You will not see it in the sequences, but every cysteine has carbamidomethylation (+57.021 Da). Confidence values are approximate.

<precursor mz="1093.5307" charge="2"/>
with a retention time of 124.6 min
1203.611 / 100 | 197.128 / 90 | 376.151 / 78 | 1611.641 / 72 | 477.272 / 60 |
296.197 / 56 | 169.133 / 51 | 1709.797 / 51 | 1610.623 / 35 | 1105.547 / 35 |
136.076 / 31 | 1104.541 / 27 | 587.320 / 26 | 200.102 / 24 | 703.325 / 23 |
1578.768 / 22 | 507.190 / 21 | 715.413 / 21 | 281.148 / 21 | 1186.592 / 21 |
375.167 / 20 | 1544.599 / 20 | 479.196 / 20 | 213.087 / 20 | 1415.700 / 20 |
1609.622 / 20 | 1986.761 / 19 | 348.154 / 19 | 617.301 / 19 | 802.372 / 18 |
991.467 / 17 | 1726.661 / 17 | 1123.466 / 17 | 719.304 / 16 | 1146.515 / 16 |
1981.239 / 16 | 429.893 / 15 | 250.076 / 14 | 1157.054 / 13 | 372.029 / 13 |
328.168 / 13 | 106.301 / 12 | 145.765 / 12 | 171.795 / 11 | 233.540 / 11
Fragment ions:
immonium Y 136.076
y2 281.148
int(PVV) 296.197
int(MPV) 328.168
int(PNY) 375.167
int(PDY) 376.151
y4 477.272
int(PDYM) 507.190
int(PNYIV) 587.320
b5 617.301
b8 991.467
b9 1104.541
b9 isotope 1105.547
b10-NH3 1186.592
b10 1203.611
b12 1415.700
b13 1578.768
b14 1709.797
Peptide call: MDLEKPNYIVPDYMPVVY
Certainty: 90%
Chemical formula: C102H152N20O29S2
Calculated mass: 2185.0476 Da
Precursor mass error: -0.3 ppm
Bond coverage: 8 of 17
Species: Homo sapiens
Specificity: one end was not made by the enzyme
Residues whose order the peaks leave open: M1-K5, P6-Y8, P11-D12, P15-V16, V17-Y18

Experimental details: The sample comes from Homo sapiens. Experimental condition: strain: HEK293T; material: cells; genotype: overexpression of FLAG-tagged LARS; extract: anti-FLAG affinity purification, in-gel digest of LARS band. Enzyme: trypsin. Source instrument: Orbitrap Eclipse.